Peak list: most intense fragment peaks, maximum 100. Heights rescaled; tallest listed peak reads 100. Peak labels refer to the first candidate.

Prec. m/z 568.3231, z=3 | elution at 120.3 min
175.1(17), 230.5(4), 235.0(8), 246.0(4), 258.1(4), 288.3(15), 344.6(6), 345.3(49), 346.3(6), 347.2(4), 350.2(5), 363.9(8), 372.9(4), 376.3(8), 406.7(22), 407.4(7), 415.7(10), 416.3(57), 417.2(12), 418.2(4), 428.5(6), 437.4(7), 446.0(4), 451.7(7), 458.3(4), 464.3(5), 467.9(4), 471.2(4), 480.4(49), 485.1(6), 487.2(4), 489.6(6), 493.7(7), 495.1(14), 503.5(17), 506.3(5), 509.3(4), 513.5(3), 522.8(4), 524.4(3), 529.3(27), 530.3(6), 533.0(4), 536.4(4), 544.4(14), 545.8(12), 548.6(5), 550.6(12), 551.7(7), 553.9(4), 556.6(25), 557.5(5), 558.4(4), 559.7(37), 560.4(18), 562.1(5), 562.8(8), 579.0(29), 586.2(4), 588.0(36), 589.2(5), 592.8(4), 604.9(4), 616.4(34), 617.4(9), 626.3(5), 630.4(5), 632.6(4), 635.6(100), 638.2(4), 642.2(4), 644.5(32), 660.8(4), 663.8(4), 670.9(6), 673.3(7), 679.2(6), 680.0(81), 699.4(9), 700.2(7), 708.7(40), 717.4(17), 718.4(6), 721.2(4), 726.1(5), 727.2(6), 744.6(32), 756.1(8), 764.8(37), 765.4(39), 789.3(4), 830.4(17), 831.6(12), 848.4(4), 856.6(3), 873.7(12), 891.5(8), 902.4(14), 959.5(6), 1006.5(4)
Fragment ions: y(1) 175.1, y(2) 288.3, y(3) 345.3, y(4) 416.3, y(5) 529.3, y(7) 744.6, y(8) 873.7, y(8) 2+ 437.4, b(2) 458.3, b(5) 717.4, b(6) 830.4, b(7) 959.5, b(7) 2+ 480.4, b(9) 2+ 588.0, b(10) 2+ 644.5, b(11) 2+ 680.0, b(12) 2+ 708.7, b(13) 2+ 764.8, b(9)-H2O 2+ 579.0, b(10)-H2O 2+ 635.6, b(13)-H2O 2+ 756.1, y(10) 2+ or b(8) 2+ 544.4, y(6) or b(4) 616.4, b(5)-H2O or b(12)-H2O 2+ 699.4, y(4) iso1 417.2, y(5) iso1 530.3, b(5) iso1 718.4, b(6) iso1 831.6
Rank 1: (+229.16)-IDSATLQ(+0.98)QSIAGIR, probability 0.99
PTMs: a TMT 6/10/11-plex tag on the N-terminus and deamidation on Q7; Precursor error: +0.6 ppm; Explained intensity: 59%; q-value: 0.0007; Protein's organism: Paratrimastix pyriformis; Residues whose order the peaks leave open: I1-D2, S3-T5, Q8-S9

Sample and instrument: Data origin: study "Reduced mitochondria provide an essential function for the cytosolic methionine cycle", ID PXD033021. Species sampled: Paratrimastix pyriformis. Experimental condition: material: cells; tmt channels: differential centrifugation subcellular fractions (LOPIT). The protein sample was treated with trypsin for digestion. The peptide ions were fragmented by CID; the mass spectrometer was Orbitrap Fusion. Fragments were measured at unit resolution, so match them within 0.5 m/z.